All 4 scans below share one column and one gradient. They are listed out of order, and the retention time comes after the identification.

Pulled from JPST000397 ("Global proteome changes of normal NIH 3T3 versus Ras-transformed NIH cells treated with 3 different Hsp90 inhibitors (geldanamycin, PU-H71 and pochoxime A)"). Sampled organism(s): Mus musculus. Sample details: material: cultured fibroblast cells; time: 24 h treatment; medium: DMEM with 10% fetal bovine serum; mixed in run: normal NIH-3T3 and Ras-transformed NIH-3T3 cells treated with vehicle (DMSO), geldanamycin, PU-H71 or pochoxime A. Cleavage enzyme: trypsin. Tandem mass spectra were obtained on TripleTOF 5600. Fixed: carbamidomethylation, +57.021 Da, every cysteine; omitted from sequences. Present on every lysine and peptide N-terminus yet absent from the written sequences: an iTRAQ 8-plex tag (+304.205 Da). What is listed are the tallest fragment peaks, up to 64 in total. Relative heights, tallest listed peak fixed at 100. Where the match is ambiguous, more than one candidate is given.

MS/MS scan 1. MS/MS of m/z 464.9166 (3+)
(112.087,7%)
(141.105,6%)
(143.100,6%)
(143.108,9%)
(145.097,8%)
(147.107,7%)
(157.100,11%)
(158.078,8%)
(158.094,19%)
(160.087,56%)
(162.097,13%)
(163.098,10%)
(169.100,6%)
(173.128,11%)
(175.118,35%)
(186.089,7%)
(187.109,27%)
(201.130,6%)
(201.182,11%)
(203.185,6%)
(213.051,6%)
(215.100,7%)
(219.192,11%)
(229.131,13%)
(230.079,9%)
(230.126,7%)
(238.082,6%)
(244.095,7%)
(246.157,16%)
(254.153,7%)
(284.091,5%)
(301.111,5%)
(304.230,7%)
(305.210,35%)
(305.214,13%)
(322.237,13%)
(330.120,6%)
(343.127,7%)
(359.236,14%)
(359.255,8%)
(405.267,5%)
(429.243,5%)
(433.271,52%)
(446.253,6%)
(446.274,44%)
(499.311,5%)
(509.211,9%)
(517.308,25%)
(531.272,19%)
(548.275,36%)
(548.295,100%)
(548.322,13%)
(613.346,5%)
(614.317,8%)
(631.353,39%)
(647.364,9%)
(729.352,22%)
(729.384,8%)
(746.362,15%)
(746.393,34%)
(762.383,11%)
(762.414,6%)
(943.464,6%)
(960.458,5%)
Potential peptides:
* QDVDNASLAR - 0.99
Explained peaks: {"112.087": "imm. R-NH3", "158.094": "y1-NH3", "175.118": "y1", "186.089": "NA internal", "187.109": "DV-CO internal", "215.100": "DV internal", "229.131": "y2-NH3", "246.157": "y2", "301.111": "DNA internal", "305.210": "tag ion", "359.236": "y3", "429.243": "y4-NH3", "433.271": "b1", "446.274": "y4", "517.308": "y5", "531.272": "b2-NH3", "548.295": "b2", "613.346": "y6-H2O", "614.317": "y6-NH3", "631.353": "y6", "647.364": "b3", "729.352": "y7-NH3", "746.393": "y7", "762.383": "b4", "943.464": "y9-NH3", "960.458": "y9"}
Retention time: 13.5 min

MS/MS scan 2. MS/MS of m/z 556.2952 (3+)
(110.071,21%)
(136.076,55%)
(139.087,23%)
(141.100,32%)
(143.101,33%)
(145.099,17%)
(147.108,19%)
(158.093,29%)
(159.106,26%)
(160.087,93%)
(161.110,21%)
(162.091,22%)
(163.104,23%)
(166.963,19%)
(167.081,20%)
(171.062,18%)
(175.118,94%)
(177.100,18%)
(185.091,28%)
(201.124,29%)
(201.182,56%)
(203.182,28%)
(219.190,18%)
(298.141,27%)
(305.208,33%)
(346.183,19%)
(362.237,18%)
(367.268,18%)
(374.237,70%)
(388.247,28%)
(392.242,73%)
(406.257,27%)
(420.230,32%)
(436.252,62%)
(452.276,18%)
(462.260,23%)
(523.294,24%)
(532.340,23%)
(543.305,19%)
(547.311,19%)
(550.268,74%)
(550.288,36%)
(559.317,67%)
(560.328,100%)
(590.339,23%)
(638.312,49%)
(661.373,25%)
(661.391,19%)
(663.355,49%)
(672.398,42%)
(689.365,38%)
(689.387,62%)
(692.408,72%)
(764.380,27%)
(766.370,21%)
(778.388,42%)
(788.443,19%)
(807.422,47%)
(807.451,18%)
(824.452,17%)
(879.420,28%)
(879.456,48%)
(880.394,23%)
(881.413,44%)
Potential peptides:
* SPAEVTDIGFGNR - 0.99
Explained peaks: {"158.093": "y1-NH3", "175.118": "y1", "298.141": "PAE internal", "346.183": "y3", "392.242": "b1", "532.340": "a3", "550.268": "y5", "550.288": "parent-H2O+++", "560.328": "b3", "638.312": "y12++", "663.355": "y6", "689.387": "b4", "778.388": "y7", "788.443": "b5", "879.420": "y8"}
Retention time: 29.2 min

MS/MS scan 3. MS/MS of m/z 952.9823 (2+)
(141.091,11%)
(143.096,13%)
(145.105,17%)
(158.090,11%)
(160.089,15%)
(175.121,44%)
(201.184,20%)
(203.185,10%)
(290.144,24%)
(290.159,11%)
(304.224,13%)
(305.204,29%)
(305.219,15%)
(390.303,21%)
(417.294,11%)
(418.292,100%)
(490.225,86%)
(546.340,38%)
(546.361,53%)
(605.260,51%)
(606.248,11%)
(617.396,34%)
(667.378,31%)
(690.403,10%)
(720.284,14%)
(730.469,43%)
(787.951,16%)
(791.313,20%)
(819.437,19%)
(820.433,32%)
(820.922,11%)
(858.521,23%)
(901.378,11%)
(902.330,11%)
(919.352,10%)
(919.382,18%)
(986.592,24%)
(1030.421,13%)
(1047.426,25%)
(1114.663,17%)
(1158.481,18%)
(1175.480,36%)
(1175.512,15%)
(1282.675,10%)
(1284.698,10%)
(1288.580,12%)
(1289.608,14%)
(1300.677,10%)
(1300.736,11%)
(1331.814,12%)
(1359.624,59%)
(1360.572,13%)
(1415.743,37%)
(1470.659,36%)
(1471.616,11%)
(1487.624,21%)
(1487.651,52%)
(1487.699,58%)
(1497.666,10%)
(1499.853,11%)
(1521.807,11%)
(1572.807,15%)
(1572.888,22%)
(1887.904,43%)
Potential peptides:
* IQALQQQADDAEDR - 0.99
Explained peaks: {"158.090": "y1-NH3", "175.121": "y1", "290.144": "y2", "390.303": "a1", "418.292": "b1", "490.225": "y4", "546.361": "b2", "605.260": "y5", "617.396": "b3", "720.284": "y6", "730.469": "b4", "791.313": "y7", "858.521": "b5", "901.378": "y8-H2O", "919.382": "y8", "986.592": "b6", "1030.421": "y9-NH3", "1047.426": "y9", "1114.663": "b7", "1158.481": "y10-NH3", "1175.480": "y10", "1288.580": "y11", "1300.736": "b9", "1359.624": "y12", "1415.743": "b10", "1470.659": "y13-NH3", "1487.651": "y13"}
Retention time: 31.0 min

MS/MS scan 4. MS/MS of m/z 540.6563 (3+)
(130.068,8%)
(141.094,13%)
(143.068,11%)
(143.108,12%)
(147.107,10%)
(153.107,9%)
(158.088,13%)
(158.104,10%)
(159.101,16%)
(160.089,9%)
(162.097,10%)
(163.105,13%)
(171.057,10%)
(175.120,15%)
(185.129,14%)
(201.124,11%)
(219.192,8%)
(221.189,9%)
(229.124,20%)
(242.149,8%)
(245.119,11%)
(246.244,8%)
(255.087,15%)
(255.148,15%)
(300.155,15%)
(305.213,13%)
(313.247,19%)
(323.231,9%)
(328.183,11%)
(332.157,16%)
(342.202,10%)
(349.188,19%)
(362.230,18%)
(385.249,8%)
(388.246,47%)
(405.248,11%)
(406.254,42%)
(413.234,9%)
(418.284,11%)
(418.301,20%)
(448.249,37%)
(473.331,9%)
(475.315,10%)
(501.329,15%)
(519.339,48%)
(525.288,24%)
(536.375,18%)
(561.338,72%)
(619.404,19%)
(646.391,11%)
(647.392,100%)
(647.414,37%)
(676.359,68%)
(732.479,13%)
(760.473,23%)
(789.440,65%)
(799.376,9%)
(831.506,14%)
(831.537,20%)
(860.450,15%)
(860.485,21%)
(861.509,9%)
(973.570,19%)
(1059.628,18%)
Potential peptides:
* TLQLALDLVSSR - 0.99
Explained peaks: {"175.120": "y1", "185.129": "LA internal", "242.149": "LQ internal", "245.119": "y2-NH3", "300.155": "ALD internal", "305.213": "tag ion", "328.183": "DLV internal", "332.157": "y3-NH3", "342.202": "LDL internal", "349.188": "y3", "406.254": "b1", "413.234": "LALD internal", "448.249": "y4", "501.329": "b2-H2O", "519.339": "b2", "561.338": "y5", "619.404": "a3", "647.392": "b3", "676.359": "y6", "760.473": "b4", "789.440": "y7", "831.537": "b5", "860.485": "y8", "973.570": "y9", "1059.628": "b7"}
Retention time: 50.7 min